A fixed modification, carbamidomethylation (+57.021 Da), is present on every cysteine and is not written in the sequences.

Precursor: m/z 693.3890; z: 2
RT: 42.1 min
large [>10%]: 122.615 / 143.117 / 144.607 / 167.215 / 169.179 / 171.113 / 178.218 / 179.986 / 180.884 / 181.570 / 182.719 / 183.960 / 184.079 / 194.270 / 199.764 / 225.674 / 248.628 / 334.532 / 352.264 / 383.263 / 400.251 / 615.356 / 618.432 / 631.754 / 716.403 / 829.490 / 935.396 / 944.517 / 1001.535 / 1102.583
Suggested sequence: VALTGDLTGIVNGR
Chance of being right: 0.99
Alternative assignments: none found
Chemical formula: C59H104N18O20
Monoisotopic mass: 1384.7674 Da
Explained intensity: 44%
Bond coverage: 7 of 13
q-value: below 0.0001
Protein match: OmpA/MotB domain protein (Fjoh_3415, A5FEE1)
Protein's organism: Flavobacterium johnsoniae
Observed mass: 1384.763 Da
Stretches of unproven order: V1-A2, G9-R14
Peak labels: a2 143.117, b2 171.113, y6 615.356, y7 716.403, y8 829.490, y9 944.517, y10 1001.535, y11 1102.583

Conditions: The origin of the sample is Flavobacterium johnsoniae UW101. Sample conditions: strain: UW101; extract: SDS-PAGE gel bands, trypsin digest. Digestion enzyme: trypsin. The experiment used Orbitrap Fusion Lumos as its mass spectrometer.